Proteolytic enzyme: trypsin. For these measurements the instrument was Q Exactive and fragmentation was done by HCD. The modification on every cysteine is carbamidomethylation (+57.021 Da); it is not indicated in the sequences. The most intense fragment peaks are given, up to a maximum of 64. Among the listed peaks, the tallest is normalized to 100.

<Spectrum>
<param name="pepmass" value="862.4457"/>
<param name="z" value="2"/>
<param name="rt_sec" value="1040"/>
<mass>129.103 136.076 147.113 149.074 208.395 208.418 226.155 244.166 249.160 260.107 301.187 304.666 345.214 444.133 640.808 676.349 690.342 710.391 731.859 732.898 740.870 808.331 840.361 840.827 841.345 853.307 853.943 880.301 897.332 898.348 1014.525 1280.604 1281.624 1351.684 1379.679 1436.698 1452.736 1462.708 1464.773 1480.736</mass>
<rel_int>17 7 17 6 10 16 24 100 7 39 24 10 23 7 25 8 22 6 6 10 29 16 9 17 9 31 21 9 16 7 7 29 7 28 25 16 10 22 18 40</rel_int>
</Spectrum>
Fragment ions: 129.103 [y1-H2O]; 147.113 [y1]; 226.155 [y2-H2O]; 244.166 [y2]; 260.107 [b2]; 345.214 [y3]; 640.808 [b10++]; 676.349 [y11++]; 690.342 [b11++]; 710.391 [y6]; 731.859 [b12-H2O++]; 732.898 [y12++]; 740.870 [b12++]; 853.943 [prec-NH3++]; 1280.604 [b10]; 1351.684 [y11]; 1379.679 [b11]; 1452.736 [a12]; 1462.708 [b12-H2O]; 1464.773 [y12]; 1480.736 [b12]
Call: MQLNEELRHEVTPK (prob. 0.99)
Mods: none
Elemental formula: C73H122N22O24S
Monoisotopic mass: 1722.8723 Da
Intensity explained: 69%
Bond coverage: 7 of 13